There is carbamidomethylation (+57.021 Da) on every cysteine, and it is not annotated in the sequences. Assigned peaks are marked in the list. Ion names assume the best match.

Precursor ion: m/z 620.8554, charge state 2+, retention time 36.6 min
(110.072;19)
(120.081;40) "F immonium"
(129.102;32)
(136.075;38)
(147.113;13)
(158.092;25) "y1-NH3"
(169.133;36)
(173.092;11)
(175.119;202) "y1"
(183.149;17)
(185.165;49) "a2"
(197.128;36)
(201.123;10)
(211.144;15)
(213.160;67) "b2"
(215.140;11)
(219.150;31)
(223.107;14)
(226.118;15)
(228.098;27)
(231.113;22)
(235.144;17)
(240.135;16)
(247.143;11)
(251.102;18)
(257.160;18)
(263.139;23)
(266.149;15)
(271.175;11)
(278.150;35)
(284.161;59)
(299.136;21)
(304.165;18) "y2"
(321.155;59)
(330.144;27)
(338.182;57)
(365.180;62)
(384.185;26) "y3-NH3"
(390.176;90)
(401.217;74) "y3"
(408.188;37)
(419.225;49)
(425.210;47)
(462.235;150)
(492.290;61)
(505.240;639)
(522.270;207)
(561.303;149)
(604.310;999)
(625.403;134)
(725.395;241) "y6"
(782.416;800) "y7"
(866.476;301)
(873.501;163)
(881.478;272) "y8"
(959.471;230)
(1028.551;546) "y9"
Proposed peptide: IVFVGPQVPER (almost certain, 99%)
Mods: none | Molecular formula: C58H93N15O15 | Calculated mass: 1239.6976 Da | Precursor mass error: -1.1 ppm | Intensity explained: 37% | Cleavages seen: 7 of 10 | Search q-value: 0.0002 | Source protein: Uncharacterized protein (CHLRE_03g178400v5, A0A2K3DXJ8) | Taxon: Chlamydomonas reinhardtii | Neutral mass: 1239.696 Da

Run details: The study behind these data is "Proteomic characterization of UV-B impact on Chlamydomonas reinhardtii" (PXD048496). The sample originates from Chlamydomonas reinhardtii. Sample conditions: material: cells, membrane-enriched pellet; treatment: control (UV-B blocked); time: 16 h; medium: High Salt Medium. The digest was prepared with trypsin. Instrument | Q Exactive HF.